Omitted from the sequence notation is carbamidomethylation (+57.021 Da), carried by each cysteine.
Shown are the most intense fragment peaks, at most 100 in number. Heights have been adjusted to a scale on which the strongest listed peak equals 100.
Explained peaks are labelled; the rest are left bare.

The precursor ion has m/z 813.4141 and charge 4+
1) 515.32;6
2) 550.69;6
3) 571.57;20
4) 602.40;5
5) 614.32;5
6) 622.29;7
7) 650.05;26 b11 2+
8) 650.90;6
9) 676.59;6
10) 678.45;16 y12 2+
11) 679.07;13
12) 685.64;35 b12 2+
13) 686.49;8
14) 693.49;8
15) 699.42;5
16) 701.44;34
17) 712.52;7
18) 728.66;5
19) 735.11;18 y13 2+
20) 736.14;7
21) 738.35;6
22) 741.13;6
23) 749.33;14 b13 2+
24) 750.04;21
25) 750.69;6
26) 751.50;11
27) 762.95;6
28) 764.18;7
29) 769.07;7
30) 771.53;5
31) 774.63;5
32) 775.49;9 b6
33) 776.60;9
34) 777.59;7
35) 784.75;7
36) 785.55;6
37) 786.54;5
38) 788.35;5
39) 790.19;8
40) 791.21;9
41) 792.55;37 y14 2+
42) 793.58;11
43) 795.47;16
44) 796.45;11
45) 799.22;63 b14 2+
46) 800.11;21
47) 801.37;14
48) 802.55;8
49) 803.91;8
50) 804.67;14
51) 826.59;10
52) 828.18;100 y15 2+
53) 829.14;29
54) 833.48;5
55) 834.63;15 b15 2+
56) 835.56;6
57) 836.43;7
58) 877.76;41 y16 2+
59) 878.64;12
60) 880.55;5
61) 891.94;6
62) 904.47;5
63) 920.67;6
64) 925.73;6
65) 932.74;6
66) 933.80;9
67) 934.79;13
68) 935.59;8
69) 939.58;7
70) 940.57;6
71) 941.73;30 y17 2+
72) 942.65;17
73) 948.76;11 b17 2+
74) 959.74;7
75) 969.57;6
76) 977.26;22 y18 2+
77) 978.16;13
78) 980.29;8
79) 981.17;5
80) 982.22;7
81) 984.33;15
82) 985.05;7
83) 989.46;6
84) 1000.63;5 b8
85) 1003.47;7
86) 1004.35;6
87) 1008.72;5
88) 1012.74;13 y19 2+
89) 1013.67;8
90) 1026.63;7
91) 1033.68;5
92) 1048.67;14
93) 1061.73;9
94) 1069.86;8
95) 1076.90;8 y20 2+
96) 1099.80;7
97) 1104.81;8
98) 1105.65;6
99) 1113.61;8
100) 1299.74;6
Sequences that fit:
1) FTFHLEPQVQAAQVADIPAASQRPEQDTR (prob. 0.99)
Modified residues: none | Molecular formula: C142H220N42O46 | Calculated monoisotopic mass: 3249.6167 Da | Precursor mass error: +3.3 ppm | Intensity explained: 39% | Bonds covered: 11 of 28 | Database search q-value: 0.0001 | Order not fixed by the main ion series: F1-E6, P7-Q8, P18-R29

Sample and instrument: Sample source (organism): Rattus norvegicus. Sample conditions: material: neonatal rat cardiomyocytes, membrane protein fraction. Proteolysis: trypsin. Instrument of acquisition: Orbitrap Fusion Lumos. Fragments were measured at unit resolution, so match them within 0.5 m/z.